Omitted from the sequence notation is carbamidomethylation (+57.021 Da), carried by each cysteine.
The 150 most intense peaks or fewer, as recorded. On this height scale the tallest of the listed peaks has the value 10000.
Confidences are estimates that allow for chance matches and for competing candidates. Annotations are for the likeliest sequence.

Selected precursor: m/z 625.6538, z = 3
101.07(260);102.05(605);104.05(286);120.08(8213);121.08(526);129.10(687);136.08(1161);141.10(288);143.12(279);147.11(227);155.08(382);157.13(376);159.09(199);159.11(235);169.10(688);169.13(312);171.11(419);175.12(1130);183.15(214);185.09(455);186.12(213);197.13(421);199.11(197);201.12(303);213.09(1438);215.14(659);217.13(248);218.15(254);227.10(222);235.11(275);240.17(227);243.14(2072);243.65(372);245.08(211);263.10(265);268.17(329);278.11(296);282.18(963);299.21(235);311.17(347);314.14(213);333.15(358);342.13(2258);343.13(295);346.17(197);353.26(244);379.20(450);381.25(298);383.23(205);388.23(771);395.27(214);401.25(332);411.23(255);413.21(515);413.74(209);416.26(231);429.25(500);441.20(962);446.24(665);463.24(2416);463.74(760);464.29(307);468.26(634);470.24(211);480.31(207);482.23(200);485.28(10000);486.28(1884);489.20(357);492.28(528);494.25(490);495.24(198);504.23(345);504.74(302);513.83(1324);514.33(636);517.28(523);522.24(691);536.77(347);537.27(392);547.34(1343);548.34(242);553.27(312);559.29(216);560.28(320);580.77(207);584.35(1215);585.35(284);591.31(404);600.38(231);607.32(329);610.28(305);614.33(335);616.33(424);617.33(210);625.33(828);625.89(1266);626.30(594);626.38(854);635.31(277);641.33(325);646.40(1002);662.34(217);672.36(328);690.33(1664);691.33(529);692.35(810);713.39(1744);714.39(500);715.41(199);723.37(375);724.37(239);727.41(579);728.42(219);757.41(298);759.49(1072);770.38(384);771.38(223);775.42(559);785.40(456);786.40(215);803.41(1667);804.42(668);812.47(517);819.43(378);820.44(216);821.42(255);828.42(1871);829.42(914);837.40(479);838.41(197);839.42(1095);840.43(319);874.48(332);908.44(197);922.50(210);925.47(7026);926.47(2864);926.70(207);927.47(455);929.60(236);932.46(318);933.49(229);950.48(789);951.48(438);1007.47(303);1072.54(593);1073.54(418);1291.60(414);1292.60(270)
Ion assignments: 102.05: imm. E; 104.05: imm. M; 120.08: imm. F; 121.08: imm. F iso1; 136.08: imm. Y; 141.10: int. PA-CO; 143.12: a2; 155.08: int. PG; 169.10: int. PA; 169.13: int. VP-CO; 171.11: b2; 175.12: y1; 185.09: int. PD-CO; 197.13: int. VP; 213.09: int. PD; 243.14: y5 2+; 243.65: y5 2+ iso1; 245.08: int. DE; 278.11: int. GYG; 282.18: int. PAL; 311.17: int. VPGG; 342.13: int. PDE; 343.13: int. PDE iso1; 388.23: y4; 429.25: int. PALF; 441.20: int. PDEV; 463.24: y9 2+; 463.74: y9 2+ iso1; 468.26: y5-NH3; 485.28: y5; 486.28: y5 iso1; 489.20: int. FPDE; 494.25: a5; 522.24: b5; 536.77: y10 2+; 537.27: y10 2+ iso1; 584.35: y6; 585.35: y6 iso1; 641.33: int. PALFPD; 662.34: a7; 690.33: b7; 691.33: b7 iso1; 713.39: y7; 714.39: y7 iso1; 775.42: a8; 785.40: b8-H2O; 786.40: b8-H2O iso1; 803.41: b8; 804.42: b8 iso1; 828.42: y8; 829.42: y8 iso1; 908.44: y9-NH3; 925.47: y9; 926.47: y9 iso1; 927.47: y9 iso2; 932.46: b9-H2O; 950.48: b9; 951.48: b9 iso1; 1072.54: y10; 1073.54: y10 iso1; 1291.60: b12; 1292.60: b12 iso1
Top hit: LGYGMPALFPDEVPGGVR
How sure: 0.99
Could also be: n/a
Mods: none; Precursor error: -0.0 ppm; Intensity explained: 67%; Precursor neutral mass: 1873.940 Da; Residues whose order the peaks leave open: L1-G2, Y3-M5, P6-A7, G15-V17

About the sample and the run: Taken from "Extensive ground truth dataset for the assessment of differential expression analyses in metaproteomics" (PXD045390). Protease used: trypsin. Data were collected with HCD fragmentation on Orbitrap Exploris 480.